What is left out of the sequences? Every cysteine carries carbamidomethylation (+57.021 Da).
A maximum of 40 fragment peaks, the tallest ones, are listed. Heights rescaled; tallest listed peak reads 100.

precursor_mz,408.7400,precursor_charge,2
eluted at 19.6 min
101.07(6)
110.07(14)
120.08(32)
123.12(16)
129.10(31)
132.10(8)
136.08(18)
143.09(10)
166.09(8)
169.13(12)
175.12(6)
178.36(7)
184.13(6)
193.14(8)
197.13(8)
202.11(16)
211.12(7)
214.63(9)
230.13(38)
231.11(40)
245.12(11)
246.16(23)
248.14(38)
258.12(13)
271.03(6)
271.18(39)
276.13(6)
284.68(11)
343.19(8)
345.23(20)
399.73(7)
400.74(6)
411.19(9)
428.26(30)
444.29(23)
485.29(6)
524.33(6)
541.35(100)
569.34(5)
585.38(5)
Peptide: QFPVGRI
Confidence: very strong
Alternatives: none close
Mods: none
Elemental formula: C38H61N11O9
Intensity explained: 48%
Bond coverage: 4 of 6
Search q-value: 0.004
Precursor neutral mass: 815.465 Da
Specificity: one end was not made by the enzyme
Assignments: 101.07: a1, 120.08: imm F, 132.10: y1, 169.13: internal PV-CO, 197.13: internal PV, 248.14: a2, 258.12: b2-H2O, 271.18: y5^2, 276.13: b2, 343.19: b6^2, 345.23: y3, 399.73: p-H2O^2, 444.29: y4, 541.35: y5

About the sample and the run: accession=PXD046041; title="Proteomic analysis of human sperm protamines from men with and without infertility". Sample source (organism): Homo sapiens. Hypotonic sperm lysis, reduction/alkylation, HCl acid extraction and TCA precipitation of protamines; SDS-PAGE protamine 1/2 bands digested with trypsin, chymotrypsin or elastase; nanoLC C18 30 min gradient, Orbitrap Fusion Lumos data-dependent MS/MS. Sample details: material: sperm; extract: acid-extracted protamines, gel bands of protamine 1 and 2. The digesting enzyme was chymotrypsin. For these measurements the instrument was Orbitrap Fusion Lumos.